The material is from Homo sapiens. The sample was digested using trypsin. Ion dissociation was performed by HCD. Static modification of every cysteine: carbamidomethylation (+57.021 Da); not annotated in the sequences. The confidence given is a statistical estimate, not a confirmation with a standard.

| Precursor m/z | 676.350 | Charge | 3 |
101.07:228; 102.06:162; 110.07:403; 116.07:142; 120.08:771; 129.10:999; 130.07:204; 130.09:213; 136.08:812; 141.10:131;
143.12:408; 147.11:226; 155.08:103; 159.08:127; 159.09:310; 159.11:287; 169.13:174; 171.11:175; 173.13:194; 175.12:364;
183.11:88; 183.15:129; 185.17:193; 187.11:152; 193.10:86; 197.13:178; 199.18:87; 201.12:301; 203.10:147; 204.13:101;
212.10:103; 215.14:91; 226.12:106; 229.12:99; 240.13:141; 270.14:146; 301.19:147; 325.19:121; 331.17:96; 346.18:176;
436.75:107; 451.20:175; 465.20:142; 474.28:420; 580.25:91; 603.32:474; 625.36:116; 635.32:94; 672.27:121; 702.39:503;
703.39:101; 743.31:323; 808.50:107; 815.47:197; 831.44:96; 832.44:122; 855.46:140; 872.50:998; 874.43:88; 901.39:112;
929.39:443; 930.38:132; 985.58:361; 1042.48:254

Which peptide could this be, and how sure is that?
YGEGHQAWIIGIVEKGNR
Probability correct: 0.90

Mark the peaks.
imm Q = 101.07, imm E = 102.06, imm H = 110.07, imm Y = 136.08, int. IG-CO = 143.12, imm W = 159.09, int. IG = 171.11, y1 = 175.12, a2 = 193.10, int. VE-CO = 201.12, int. VE = 229.12, y3 = 346.18, y8^2 = 436.75, b8^2 = 465.20, y4 = 474.28, y5 = 603.32, b6 = 672.27, y6 = 702.39, b7 = 743.31, y7 = 815.47, y8 = 872.50, a8 = 901.39, b8 = 929.39, y9 = 985.58, b9 = 1042.48